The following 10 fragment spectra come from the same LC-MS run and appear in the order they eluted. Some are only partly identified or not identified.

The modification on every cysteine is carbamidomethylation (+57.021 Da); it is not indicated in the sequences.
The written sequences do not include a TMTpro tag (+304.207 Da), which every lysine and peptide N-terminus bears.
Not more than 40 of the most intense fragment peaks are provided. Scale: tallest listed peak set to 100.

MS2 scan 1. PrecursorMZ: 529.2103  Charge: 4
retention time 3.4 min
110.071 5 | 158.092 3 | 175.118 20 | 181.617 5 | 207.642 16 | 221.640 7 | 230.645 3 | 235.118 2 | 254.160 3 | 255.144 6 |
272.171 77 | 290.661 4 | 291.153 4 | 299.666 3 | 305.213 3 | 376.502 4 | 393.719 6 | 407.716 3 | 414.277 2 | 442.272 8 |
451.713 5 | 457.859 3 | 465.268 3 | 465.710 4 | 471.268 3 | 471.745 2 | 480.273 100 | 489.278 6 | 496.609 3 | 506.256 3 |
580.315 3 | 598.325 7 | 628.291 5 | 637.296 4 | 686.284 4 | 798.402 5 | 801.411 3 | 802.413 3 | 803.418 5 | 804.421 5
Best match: HSS(ph)PHQS(ph)EDEEDPR
Match confidence: 70%
Other candidates: HS(ph)SPHQS(ph)EDEEDPR, 20%
Positional isomers that this scan does not fully resolve.
Species: Homo sapiens
Annotated peaks (top candidate):
272.17  y2
175.12  y1
442.27  b1
221.64  b1++
598.33  b3-H3PO4
255.14  y2-NH3
110.07  imm H
465.71  b5++
686.28  b9-H3PO4++
305.21  tag ion
299.67  b3-H3PO4++
254.16  y2-H2O
158.09  y1-NH3
414.28  a1
235.12  internal-PH

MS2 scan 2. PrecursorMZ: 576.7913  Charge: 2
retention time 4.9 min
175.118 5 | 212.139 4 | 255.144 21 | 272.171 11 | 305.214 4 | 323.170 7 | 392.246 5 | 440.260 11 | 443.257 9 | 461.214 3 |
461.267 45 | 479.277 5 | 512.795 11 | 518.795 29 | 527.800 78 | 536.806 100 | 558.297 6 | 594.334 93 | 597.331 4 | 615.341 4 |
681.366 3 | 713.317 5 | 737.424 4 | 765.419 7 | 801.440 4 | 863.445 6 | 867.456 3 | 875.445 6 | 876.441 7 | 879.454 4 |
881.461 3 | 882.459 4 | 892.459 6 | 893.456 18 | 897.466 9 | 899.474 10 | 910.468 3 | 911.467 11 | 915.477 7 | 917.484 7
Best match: SS(ph)PGPAPR
Match confidence: 95%
Other candidates: none close
Cleavages seen: 5 of 7; Species: Homo sapiens; Order not fixed by the main ion series: P3-G4, P5-A6
Annotated peaks:
594.33  y6
527.80  precursor-H3PO4++
461.27  b2-H3PO4
255.14  y2-NH3
440.26  y4
272.17  y2
323.17  internal-PGPA
713.32  b4
175.12  y1
392.25  b1
615.34  b4-H3PO4
305.21  tag ion

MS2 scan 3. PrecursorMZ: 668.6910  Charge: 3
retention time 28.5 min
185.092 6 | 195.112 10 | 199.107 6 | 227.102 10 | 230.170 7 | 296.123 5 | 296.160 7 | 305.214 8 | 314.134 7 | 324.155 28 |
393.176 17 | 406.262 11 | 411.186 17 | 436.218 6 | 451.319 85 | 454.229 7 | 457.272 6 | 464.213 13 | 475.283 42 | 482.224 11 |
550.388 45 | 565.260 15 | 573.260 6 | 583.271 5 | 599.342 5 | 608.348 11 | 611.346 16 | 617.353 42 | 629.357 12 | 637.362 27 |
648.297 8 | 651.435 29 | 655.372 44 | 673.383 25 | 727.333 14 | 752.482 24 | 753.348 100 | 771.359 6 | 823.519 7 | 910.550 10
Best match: TS(ph)PTPPESATTVK
Match confidence: 99%
Other candidates: none close
Cleavages seen: 9 of 12; Species: Homo sapiens; Order not fixed by the main ion series: P3-T4, P5-E7
Annotated peaks:
753.35  b4-H2O
451.32  y1
550.39  y2
475.28  b2-H3PO4
617.35  y9++
651.44  y3
324.16  internal-PPE
673.38  b4-H3PO4
752.48  y4
411.19  internal-PPES
608.35  y9-H2O++
406.26  b1
482.22  internal-PPESA
227.10  internal-PE
195.11  internal-PP
910.55  y6
305.21  tag ion
296.16  internal-PTP
823.52  y5
314.13  internal-PES
771.36  b4
573.26  b2
199.11  internal-PT
296.12  internal-PES-H2O
583.27  internal-PPESAT

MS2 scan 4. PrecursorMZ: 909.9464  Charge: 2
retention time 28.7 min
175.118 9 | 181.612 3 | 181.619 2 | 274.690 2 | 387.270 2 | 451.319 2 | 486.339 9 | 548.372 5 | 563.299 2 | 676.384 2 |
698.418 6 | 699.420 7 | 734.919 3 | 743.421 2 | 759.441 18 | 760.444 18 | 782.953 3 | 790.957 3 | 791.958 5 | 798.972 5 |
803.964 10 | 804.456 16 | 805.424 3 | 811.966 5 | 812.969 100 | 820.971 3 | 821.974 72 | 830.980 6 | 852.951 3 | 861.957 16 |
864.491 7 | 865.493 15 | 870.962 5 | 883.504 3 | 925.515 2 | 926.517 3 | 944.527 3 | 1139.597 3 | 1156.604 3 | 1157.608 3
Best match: SRQT(ph)PS(ph)PDVVLR
Match confidence: 50%
Other candidates: S(ph)RQTPS(ph)PDVVLR, 40%
Positional isomers that this scan does not fully resolve.
Species: Homo sapiens
Annotated peaks (top candidate):
759.44  b4-H3PO4
486.34  y4
175.12  y1
864.49  y8-H3PO4
698.42  y6
387.27  y3

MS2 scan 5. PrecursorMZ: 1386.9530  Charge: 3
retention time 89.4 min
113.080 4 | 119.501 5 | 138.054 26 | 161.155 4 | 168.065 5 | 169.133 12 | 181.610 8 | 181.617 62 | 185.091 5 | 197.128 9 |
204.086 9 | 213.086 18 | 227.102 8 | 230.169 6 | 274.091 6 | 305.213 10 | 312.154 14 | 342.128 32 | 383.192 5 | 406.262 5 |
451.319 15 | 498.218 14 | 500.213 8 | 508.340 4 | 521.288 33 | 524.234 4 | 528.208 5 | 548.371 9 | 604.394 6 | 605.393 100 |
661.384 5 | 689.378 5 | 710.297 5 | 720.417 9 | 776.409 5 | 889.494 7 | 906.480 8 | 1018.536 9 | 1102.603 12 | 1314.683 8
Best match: TDPASLET(ph)GQDSEDDSGEPEDWVPDPVDADPGK
Match confidence: 30%
Other candidates: TDPASLETGQDS(ph)EDDSGEPEDWVPDPVDADPGK, 30%; TDPASLETGQDSEDDS(ph)GEPEDWVPDPVDADPGK, 25%
Positional isomers that this scan does not fully resolve.
Species: Homo sapiens
Annotated peaks (top candidate):
605.39  y3
521.29  b2
342.13  internal-PED
213.09  internal-DP
451.32  y1
312.15  internal-VPD
498.22  internal-PVDAD
169.13  internal-VP-CO
1102.60  y8
305.21  tag ion
1018.54  b7
720.42  y4
197.13  internal-VP
906.48  y6
227.10  internal-EP
1314.68  y10
889.49  b6
689.38  b4
528.21  internal-PEDW
776.41  b5
383.19  internal-PVDA
406.26  b1
185.09  internal-DP-CO
661.38  a4
524.23  internal-PDPVD
508.34  y2

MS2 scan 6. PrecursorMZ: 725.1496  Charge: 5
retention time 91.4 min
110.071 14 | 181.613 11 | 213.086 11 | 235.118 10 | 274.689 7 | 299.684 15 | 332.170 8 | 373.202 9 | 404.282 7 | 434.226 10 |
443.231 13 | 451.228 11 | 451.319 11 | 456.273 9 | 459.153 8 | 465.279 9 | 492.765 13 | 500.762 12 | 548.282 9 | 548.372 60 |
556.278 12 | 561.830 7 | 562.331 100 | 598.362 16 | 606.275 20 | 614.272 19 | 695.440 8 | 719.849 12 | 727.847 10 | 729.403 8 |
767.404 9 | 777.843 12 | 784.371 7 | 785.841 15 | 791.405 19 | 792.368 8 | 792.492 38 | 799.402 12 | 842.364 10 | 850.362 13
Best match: VGHMSS(ph)VELDDELLDPDM(ox)DPPHPFPK
Match confidence: 55%
Other candidates: VGHM(ox)S(ph)SVELDDELLDPDMDPPHPFPK, 25%; VGHM(ox)SS(ph)VELDDELLDPDMDPPHPFPK, 20%
Positional isomers that this scan does not fully resolve.
Species: Homo sapiens
Annotated peaks (top candidate):
562.33  y7++
548.37  y2
792.49  y4
606.28  b8++
598.36  b3
299.68  b3++
110.07  imm H
492.77  b7-H3PO4++
443.23  b6-H3PO4++
799.40  y11++
777.84  b11++
213.09  internal-DP
451.32  y1
842.36  b12++
235.12  internal-PH
465.28  y5++
767.40  y11-CH4SO++
332.17  internal-PPH
695.44  y3
729.40  b4
274.69  y2++
404.28  b1

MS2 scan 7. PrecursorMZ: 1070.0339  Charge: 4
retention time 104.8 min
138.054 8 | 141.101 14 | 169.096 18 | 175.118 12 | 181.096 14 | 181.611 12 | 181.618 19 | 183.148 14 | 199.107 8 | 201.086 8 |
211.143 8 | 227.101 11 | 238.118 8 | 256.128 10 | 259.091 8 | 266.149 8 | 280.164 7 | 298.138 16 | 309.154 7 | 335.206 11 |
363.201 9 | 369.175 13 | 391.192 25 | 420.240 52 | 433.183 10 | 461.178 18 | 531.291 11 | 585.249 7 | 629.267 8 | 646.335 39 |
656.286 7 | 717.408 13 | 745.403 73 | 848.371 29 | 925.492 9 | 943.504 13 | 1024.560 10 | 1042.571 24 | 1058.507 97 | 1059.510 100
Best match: DPEVPTVPAEAPAPS(ph)PVPLTTPASAEEAIPLPASSDSER
Match confidence: 30%
Other candidates: DPEVPTVPAEAPAPSPVPLTT(ph)PASAEEAIPLPASSDSER, 15%; DPEVPTVPAEAPAPSPVPLTTPAS(ph)AEEAIPLPASSDSER, 5%; none of these, 50%
Positional isomers that this scan does not fully resolve.
Annotated peaks (top candidate):
1059.51  y10 iso1
1058.51  y10
745.40  b4
420.24  b1
646.34  b3
848.37  y8
391.19  y3
1042.57  b7
169.10  internal-PA
461.18  internal-PS(ph)PV
298.14  internal-PAE
141.10  internal-PA-CO
181.10  internal-PT-H2O
183.15  internal-PL-CO
717.41  a4
369.18  internal-PAEA
943.50  b6
175.12  y1
227.10  internal-PE
1024.56  b7-H2O
256.13  internal-PAS
925.49  b6-H2O
211.14  internal-PL
266.15  internal-PAP
259.09  internal-EE
201.09  internal-AE
199.11  internal-PT
238.12  internal-PAS-H2O
629.27  internal-PAPS(ph)PV
585.25  internal-PASAEE

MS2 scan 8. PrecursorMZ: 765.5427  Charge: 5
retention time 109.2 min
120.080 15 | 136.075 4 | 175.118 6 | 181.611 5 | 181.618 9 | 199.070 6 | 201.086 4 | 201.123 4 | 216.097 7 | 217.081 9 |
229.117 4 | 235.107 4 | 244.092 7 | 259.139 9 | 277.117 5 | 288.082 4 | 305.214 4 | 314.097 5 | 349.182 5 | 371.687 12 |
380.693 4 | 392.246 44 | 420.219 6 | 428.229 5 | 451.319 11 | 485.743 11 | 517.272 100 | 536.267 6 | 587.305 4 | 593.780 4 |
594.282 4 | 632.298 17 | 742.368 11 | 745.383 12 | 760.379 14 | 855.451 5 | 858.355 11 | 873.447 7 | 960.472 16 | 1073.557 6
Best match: SPS(ph)SDLDTDAEGDDFELLDQSELSQLDPASSR
Match confidence: 55%
Other candidates: SPSS(ph)DLDTDAEGDDFELLDQSELSQLDPASSR, 35%
Positional isomers that this scan does not fully resolve.
Species: Homo sapiens
Annotated peaks (top candidate):
517.27  y5
392.25  b1
632.30  y6
960.47  y9
120.08  imm F
760.38  b5-H3PO4
745.38  y7
858.36  b5
259.14  y5++
217.08  internal-DT
216.10  internal-QS
244.09  internal-DQ
873.45  y8
420.22  y4
199.07  internal-DT-H2O
1073.56  y10
175.12  y1
349.18  y3
277.12  internal-FE
305.21  tag ion
229.12  internal-DL
201.12  internal-LS
288.08  internal-GDD
201.09  internal-AE

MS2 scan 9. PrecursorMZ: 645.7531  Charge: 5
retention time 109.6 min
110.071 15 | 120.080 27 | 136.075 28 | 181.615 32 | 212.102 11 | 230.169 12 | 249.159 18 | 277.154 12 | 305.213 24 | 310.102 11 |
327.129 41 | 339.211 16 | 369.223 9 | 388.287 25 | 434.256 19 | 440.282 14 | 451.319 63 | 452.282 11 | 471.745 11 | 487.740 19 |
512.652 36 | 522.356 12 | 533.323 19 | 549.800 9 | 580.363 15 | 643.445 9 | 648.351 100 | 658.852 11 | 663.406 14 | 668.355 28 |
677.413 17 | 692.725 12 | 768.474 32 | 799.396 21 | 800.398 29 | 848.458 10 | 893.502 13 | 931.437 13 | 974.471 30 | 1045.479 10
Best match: EVDPNDLYIVEPLKFS(ph)PEK
Match confidence: 99%
Other candidates: none close
Cleavages seen: 7 of 18; Species: Homo sapiens; Order not fixed by the main ion series: P4-D6, L7-S16
Annotated peaks:
648.35  b3
451.32  y1
327.13  internal-DPN
768.47  y8-H3PO4++
974.47  b6
136.08  imm Y
120.08  imm F
305.21  tag ion
533.32  b2
434.26  b1
249.16  internal-LY-CO
677.41  y3
339.21  y3++
580.36  y2
663.41  y6-H3PO4++
893.50  y5-H3PO4
277.15  internal-LY
212.10  internal-PN
643.45  internal-PLK

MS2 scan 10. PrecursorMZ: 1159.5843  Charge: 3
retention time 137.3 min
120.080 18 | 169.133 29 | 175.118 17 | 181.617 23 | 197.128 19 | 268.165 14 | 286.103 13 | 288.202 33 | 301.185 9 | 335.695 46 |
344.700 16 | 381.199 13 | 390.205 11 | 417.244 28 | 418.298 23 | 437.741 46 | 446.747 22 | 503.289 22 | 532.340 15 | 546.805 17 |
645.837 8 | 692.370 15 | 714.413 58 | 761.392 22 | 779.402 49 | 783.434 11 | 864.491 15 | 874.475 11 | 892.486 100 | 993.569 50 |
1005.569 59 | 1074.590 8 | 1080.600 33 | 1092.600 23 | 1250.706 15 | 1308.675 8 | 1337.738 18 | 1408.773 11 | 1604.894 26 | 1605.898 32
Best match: LNCSLLSSESTFMPVASGLSPLS(ph)PTVELR
Match confidence: 99%
Other candidates: none close
Cleavages seen: 12 of 28; Species: Homo sapiens; Order not fixed by the main ion series: S8-E9, S10-S23, P24-V26
Annotated peaks:
892.49  b5
1005.57  b6
714.41  y6
993.57  y9-H3PO4
779.40  b4
1080.60  y10-H3PO4
288.20  y2
1605.90  y16-H3PO4 iso1
169.13  internal-PV-CO
417.24  y3
1604.89  y16-H3PO4
1092.60  b7
418.30  b1
761.39  b4-H2O
197.13  internal-PV
120.08  imm F
1337.74  y13-H3PO4
175.12  y1
1250.71  y12-H3PO4
692.37  b3
532.34  b2
864.49  a5
268.17  internal-PVA
783.43  y7-H3PO4
874.48  b5-H2O
1408.77  y14-H3PO4
1308.68  b9
1074.59  b7-H2O

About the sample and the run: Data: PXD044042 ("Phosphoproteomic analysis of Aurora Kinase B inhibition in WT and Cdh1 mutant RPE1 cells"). Species sampled: Homo sapiens. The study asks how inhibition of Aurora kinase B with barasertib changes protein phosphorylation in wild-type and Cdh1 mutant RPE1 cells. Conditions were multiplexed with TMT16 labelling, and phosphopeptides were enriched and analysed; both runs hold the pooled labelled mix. Sample conditions: strain: RPE1; material: cells; tmt mix: wild type and Cdh1 mutant, barasertib and untreated. Enzymatic digestion was performed using trypsin. For these measurements the instrument was Orbitrap Eclipse and fragmentation was done by HCD.